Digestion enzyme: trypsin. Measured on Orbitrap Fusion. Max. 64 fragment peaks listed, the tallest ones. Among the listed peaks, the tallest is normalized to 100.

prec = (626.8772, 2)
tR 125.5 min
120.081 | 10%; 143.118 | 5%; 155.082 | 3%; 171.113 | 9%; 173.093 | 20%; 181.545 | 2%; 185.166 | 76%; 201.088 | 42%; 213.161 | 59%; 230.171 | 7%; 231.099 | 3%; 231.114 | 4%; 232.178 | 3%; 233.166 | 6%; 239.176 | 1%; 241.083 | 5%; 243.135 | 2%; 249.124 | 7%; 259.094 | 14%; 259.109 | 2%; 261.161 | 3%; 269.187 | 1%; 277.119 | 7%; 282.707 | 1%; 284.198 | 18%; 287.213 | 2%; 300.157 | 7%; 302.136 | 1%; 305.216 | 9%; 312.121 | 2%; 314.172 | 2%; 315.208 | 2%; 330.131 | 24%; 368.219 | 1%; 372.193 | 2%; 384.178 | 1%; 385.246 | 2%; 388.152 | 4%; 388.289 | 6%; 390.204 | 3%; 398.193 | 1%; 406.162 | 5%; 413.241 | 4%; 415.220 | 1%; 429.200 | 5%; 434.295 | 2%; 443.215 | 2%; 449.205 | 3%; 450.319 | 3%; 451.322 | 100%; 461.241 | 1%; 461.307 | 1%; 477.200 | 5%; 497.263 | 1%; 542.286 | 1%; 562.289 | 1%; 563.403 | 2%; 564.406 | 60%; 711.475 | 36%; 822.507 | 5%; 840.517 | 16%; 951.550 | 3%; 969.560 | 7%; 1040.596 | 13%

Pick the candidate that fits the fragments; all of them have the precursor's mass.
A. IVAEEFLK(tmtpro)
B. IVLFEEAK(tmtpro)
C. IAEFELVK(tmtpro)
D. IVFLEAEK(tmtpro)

The answer is A. Ion matches (b and y): 10 for A, 3 for B, 3 for C and 3 for D.

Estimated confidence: very high
What each peak is: y1 451.322; a2 185.166; y2 564.406; b2 213.161; int. AE 201.088; y3 711.475; int. AEE 330.131; int. AE-CO 173.093; b3 284.198; y4 840.517; int. EE 259.094; y6 1040.596; imm F 120.081; int. VA 171.113; intact tag 305.216; int. EF 277.119; int. VAE 300.157; int. EF-CO 249.124; y5 969.560; int. FL-CO 233.166; int. VA-CO 143.118; int. VAEE 429.200; y4-H2O 822.507; int. EE-H2O 241.083; int. AEEF 477.200; int. EEF 406.162; int. EEF-H2O 388.152; b4 413.241; int. EE-CO 231.099; int. EFL 390.204; int. FL 261.161; y5-H2O 951.550; a4 385.246; int. EF-H2O 259.109; int. AEE-H2O 312.121; int. EFL-H2O 372.193; y1-NH3 434.295; b5 542.286